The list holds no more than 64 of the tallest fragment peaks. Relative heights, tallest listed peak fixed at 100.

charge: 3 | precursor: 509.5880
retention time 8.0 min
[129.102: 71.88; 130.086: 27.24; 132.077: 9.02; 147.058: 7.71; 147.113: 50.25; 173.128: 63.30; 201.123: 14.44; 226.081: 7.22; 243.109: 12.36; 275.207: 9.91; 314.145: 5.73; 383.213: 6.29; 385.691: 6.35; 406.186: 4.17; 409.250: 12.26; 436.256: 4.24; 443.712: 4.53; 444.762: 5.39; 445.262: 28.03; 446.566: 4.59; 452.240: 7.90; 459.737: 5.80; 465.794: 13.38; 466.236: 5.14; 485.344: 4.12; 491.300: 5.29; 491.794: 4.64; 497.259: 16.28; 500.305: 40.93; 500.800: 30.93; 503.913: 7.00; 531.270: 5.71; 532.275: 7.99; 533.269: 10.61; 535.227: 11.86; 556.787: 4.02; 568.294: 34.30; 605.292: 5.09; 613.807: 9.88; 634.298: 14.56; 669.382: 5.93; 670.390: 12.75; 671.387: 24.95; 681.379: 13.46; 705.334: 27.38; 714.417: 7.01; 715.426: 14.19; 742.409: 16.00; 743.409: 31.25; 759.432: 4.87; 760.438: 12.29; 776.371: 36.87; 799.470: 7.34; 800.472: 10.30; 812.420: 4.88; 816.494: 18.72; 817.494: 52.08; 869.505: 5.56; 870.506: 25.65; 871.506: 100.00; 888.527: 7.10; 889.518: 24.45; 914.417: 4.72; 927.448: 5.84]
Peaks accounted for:
383.213: y3
497.259: y4
568.294: y5
681.379: y6
812.420: y7
927.448: y8
556.787: y10^2
613.807: y11^2
452.240: y12^3
605.292: y11-NH3^2
503.913: precursor-NH3^3
Ranking: {"GDKNGKDMLANHAR": "90%"}
Elemental formula: C61H103N23O21S | Precursor mass error: +0.1 ppm | Intensity explained: 11% | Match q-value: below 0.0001 | Protein: Uncharacterized protein (Amuc_2112, B2UPP3) | Taxon: Akkermansia muciniphila | Observed mass: 1525.742 Da | Order not shown by the fragments: G1-D2, G5-K6, H12-R14

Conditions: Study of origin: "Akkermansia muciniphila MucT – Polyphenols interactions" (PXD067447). The material is from Akkermansia muciniphila ATCC BAA-835. Conditions of this sample: strain: MucT (ATCC BAA-835); material: cells; medium: basal medium; treatment: vehicle control; time: 21 h. The proteins underwent trypsin digestion. MS instrument: Orbitrap Exploris 480 | fragmentation: HCD.